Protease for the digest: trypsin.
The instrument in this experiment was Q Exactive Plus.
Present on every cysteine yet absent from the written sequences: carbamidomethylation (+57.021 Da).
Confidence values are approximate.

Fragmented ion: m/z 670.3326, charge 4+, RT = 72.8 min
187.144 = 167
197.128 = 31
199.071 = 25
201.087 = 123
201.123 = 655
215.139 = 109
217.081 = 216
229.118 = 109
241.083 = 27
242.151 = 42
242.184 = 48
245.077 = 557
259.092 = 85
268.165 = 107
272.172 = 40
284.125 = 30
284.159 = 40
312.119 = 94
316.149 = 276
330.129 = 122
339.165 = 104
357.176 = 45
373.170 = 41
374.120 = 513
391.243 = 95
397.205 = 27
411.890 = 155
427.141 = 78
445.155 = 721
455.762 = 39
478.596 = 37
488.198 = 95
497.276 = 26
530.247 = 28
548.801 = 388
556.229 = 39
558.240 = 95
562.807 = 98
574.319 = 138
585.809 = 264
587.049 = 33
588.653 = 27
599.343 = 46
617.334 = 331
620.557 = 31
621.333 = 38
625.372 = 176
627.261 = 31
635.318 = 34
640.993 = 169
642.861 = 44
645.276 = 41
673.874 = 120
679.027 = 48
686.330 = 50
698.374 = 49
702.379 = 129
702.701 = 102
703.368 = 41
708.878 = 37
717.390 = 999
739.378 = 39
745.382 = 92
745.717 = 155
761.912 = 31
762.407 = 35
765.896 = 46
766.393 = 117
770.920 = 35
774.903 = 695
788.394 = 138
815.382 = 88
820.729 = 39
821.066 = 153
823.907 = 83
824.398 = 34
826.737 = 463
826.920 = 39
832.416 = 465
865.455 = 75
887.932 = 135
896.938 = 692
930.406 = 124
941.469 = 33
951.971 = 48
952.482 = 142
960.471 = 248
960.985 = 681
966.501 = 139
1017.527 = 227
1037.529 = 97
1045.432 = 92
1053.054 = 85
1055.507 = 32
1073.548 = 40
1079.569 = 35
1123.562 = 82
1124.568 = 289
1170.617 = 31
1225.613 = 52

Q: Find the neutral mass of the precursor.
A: Taking the proton mass 1.00728 off the m/z and then multiplying by 4 gives 2677.301 Da.

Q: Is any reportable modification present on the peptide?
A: Yes. Reportable: deamidation on N11.

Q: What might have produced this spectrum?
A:
1. SLDEEAIKEDN[+0.9840]SIHWERPQKPR (prob. 99%)

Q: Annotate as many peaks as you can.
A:
| m/z | ion |
|---|---|
| 272.17 | y2 |
| 625.37 | y5 |
| 391.24 | y6++ |
| 455.76 | y7++ |
| 548.80 | y8++ |
| 617.33 | y9++ |
| 411.89 | y9+++ |
| 673.87 | y10++ |
| 717.39 | y11++ |
| 478.60 | y11+++ |
| 774.90 | y12++ |
| 832.42 | y13++ |
| 896.94 | y14++ |
| 960.99 | y15++ |
| 640.99 | y15+++ |
| 1017.53 | y16++ |
| 1053.05 | y17++ |
| 745.38 | y18+++ |
| 788.39 | y19+++ |
| 826.74 | y20+++ |
| 201.12 | b2 |
| 316.15 | b3 |
| 645.28 | b6 |
| 1079.57 | y8-NH3 |
| 708.88 | y11-NH3++ |
| 765.90 | y12-H2O++ |
| 766.39 | y12-NH3++ |
| 823.91 | y13-NH3++ |
| 887.93 | y14-H2O++ |
| 556.23 | b5-H2O |
| 627.26 | b6-H2O |
| 201.09 | int(EA) |
| 217.08 | int(DE-CO) |
| 229.12 | int(LD) |
| 241.08 | int(EE-H2O) |
| 242.18 | int(IK) |
| 245.08 | int(DE) |
| 259.09 | int(EE) |
| 312.12 | int(EEA-H2O) |
| 330.13 | int(EEA) |
| 373.17 | int(KED) |
| 374.12 | int(DEE) |
| 445.16 | int(DEEA) |
| 488.20 | int(KEDN[+0.9840]) |
| 745.72 | y18+++ isotope |

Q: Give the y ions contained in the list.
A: y2, y5, y6, y7, y8, y9, y10, y11, y12, y13, y14, y15, y16, y17, y18, y19 and y20.